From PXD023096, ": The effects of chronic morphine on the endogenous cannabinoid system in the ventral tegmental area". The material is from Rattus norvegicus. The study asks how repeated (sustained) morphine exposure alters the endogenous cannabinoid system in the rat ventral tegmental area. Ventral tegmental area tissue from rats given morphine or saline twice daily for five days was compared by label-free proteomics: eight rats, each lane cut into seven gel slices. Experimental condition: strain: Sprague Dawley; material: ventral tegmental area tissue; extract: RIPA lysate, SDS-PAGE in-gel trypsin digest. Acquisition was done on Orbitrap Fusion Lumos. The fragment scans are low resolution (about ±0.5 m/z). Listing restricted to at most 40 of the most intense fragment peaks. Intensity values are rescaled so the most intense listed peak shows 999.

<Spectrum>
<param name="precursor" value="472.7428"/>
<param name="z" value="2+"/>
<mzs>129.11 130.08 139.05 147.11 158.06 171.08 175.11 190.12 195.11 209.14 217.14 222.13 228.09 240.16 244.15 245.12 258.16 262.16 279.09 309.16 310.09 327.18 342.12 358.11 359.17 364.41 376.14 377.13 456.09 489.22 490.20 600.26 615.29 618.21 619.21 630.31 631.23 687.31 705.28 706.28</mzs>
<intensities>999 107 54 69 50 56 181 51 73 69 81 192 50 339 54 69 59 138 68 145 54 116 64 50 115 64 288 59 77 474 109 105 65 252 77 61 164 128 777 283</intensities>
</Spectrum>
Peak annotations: y1-NH3 158.06; y1 175.11; b2-H2O 222.13; b2 240.16; y2-H2O 244.15; y2 262.16; b3-H2O 309.16; b3 327.18; y3-H2O 358.11; y3-NH3 359.17; y3 376.14; y3 13C 377.13; b4 456.09; y4 489.22; y4 13C 490.20; y5-H2O 600.26; y5 618.21; y5 13C 619.21; y6-H2O 687.31; y6 705.28; y6 13C 706.28
Top candidate: [-17.0265]-QKSELNSR, 99%
PTMs: ammonia loss on the N-terminus
Chemical formula: C38H65N13O15
Precursor mass error: -1.3 ppm
Explained intensity: 64%
Backbone bonds with an ion: 6 of 7
Protein: Protein RUFY3 (Rufy3, Q5FVJ0)